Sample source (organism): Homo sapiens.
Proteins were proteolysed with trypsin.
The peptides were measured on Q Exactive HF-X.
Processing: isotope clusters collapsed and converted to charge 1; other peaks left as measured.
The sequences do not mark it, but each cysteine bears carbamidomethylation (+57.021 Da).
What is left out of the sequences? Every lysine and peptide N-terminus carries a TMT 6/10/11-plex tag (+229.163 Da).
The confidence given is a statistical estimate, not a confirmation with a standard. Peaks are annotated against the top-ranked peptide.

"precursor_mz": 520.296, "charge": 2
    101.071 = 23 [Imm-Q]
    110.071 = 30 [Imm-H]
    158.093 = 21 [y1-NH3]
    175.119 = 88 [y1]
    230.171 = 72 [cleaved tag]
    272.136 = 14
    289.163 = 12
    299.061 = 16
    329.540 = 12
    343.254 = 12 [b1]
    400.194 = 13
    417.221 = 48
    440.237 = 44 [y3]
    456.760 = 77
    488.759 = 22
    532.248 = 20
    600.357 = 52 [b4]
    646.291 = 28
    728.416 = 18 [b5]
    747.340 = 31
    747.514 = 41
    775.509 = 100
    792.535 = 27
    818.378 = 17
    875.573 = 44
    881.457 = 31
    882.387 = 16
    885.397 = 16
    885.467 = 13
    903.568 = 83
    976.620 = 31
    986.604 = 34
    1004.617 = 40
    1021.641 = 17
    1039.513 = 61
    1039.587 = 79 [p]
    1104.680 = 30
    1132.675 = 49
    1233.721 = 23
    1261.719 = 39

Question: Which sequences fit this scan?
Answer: LAADQHR (confidence 90%)

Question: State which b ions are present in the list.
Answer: b1, b4 and b5.

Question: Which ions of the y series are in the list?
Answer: y1 and y3.